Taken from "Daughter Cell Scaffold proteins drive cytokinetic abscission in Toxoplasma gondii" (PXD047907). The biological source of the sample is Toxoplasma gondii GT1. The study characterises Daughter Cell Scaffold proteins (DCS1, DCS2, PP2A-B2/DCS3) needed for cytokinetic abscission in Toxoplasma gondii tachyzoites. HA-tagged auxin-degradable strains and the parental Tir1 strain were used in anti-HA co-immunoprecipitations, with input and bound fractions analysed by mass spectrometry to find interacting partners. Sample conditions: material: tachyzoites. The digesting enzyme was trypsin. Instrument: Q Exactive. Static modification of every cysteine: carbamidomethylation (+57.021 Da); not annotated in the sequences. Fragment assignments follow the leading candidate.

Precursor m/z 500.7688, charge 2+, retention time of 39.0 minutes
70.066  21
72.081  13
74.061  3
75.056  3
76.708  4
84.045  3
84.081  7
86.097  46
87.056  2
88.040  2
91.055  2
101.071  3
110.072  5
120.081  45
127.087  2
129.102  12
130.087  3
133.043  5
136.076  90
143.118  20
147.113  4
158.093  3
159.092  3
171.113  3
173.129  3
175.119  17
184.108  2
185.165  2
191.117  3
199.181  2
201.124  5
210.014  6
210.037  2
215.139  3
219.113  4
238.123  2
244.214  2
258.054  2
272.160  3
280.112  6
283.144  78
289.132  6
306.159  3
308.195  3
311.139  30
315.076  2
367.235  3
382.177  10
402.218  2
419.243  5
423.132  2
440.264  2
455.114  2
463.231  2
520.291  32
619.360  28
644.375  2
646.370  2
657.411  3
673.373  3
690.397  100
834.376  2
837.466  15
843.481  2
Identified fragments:
175.119  y1 +R
306.159  y2 +M
419.243  y3 +L
520.291  y4 +T
619.360  y5 +V
690.397  y6 +A
837.466  y7 +F
311.139  b2 +YF
382.177  b3 +A
158.093  y1-NH3
289.132  y2-NH3
402.218  y3-NH3
673.373  y6-NH3
463.231  b4-H2O
283.144  a2
143.118  int(AV-CO)
171.113  int(AV)
173.129  int(VT-CO)
191.117  int(FA-CO)
201.124  int(VT)
215.139  int(TL)
219.113  int(FA)
272.160  int(AVT)
72.081  V immonium
74.061  T immonium
86.097  L/I immonium
120.081  F immonium
136.076  Y immonium
Ranked matches: {"YFAVTLMR": 0.99}
Chemical formula: C47H73N11O11S | Precursor mass error: +1.9 ppm | Intensity explained: 81% | Cleavages seen: 7 of 7 | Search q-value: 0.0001 | From protein: Proteasome subunit beta (TGGT1_280710, S7UUN4) | Taxon: Toxoplasma gondii | Order not fixed by the main ion series: none